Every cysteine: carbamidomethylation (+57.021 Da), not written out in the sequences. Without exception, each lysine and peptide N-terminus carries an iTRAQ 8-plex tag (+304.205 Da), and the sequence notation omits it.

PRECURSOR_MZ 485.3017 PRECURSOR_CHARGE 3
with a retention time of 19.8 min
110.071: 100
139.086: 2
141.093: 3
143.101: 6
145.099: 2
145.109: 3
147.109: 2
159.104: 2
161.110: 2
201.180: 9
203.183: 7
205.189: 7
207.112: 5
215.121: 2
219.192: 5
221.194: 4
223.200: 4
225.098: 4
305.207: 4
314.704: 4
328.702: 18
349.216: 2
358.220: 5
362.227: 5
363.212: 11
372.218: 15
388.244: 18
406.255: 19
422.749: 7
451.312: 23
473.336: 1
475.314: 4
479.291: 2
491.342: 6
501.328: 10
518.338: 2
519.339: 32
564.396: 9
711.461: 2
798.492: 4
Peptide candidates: {"TLHSFIK": 0.99}
Modified residues: only the fixed ones; Calculated monoisotopic mass: 1452.8914 Da; Mass error: -5.6 ppm; Intensity explained: 69%; Organism: Ctenopharyngodon idella; Neutral mass: 1452.883 Da; Order not shown by the fragments: none
Ion assignments:
451.312  y1 +K
564.396  y2 +I
711.461  y3 +F
798.492  y4 +S
406.255  b1 +T
519.339  b2 +L
328.702  b3 2+ +H
372.218  b4 2+ +S
501.328  b2-H2O
363.212  b4-H2O 2+
491.342  a2
479.291  precursor-H2O 3+
225.098  internal HS
110.071  Imm-H
305.207  cleaved tag

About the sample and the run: Proteins were proteolysed with trypsin. Instrument: Q Exactive.